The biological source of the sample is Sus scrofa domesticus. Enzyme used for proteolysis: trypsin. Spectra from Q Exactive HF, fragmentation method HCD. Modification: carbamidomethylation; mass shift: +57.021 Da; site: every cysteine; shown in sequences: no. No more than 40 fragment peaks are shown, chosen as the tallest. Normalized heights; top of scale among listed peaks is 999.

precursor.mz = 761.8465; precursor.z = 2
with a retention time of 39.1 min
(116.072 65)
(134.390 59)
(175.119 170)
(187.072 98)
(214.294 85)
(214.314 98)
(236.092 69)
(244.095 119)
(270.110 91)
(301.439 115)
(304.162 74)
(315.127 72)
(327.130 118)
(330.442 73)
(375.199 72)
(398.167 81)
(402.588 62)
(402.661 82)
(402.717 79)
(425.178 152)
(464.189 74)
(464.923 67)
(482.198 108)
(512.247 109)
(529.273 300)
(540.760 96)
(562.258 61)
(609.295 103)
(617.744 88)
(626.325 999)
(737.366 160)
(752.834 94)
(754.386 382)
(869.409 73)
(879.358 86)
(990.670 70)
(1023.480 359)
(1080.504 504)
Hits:
1. AGAGGEGPGDQPPGAER (0.99)
PTMs: none | Elemental formula: C61H95N21O25 | Precursor error: -1.5 ppm | Explained intensity: 78% | Bonds covered: 9 of 16 | Observed mass: 1521.678 Da
Fragment ions: y1 = 175.119 | y2 = 304.162 | y3 = 375.199 | y5 = 529.273 | y6 = 626.325 | y7 = 754.386 | y8 = 869.409 | y10 = 1023.480 | y10^2 = 512.247 | y11 = 1080.504 | y11^2 = 540.760 | y6-NH3 = 609.295 | y7-NH3 = 737.366 | b6-H2O = 425.178 | b7-H2O = 482.198 | b11-H2O = 879.358 | precursor-H2O^2 = 752.834 | GE internal = 187.072 | DQ internal = 244.095 | PGD internal = 270.110 | GPGD internal = 327.130 | PGDQ internal = 398.167